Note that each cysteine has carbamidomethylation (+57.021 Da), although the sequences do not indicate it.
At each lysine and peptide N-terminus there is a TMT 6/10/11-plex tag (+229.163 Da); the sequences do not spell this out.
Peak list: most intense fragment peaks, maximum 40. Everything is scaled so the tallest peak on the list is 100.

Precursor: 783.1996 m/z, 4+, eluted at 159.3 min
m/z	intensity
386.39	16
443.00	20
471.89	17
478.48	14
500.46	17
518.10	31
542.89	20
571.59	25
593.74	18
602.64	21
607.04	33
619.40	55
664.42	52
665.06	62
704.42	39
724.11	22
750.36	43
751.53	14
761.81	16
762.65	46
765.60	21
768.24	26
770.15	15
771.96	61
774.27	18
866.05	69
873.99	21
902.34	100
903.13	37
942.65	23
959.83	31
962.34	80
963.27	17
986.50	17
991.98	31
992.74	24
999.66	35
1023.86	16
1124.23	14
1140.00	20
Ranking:
1) AKIIAEGAN(+0.98)GPTTPEADKIFLER [90%]
Calculated mass: 3128.7690 Da
Precursor error: +0.1 ppm
Measured neutral mass: 3128.769 Da
Residues whose order the peaks leave open: A1-I3, G10-T12, P14-D17, K18-R23
Explained peaks: b3^2 at 386.39 | b4^2 at 443.00 | b5^2 at 478.48 | y6^2 at 518.10 | b6^2 at 542.89 | b7^2 at 571.59 | b8^2 at 607.04 | b9^2 at 664.42 | y10^2 at 724.11 | y11-18^2 at 765.60 | y11^2 at 774.27 | y14^2 at 902.34 | y15^2 at 959.83 | y17^2 at 1023.86

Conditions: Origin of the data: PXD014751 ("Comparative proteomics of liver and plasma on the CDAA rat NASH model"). Sampled organism(s): Rattus norvegicus. Digestion protease: trypsin. Instrument used: Orbitrap Fusion Lumos. Fragmentation used: CID. Expect fragment mass errors of up to 0.5 m/z.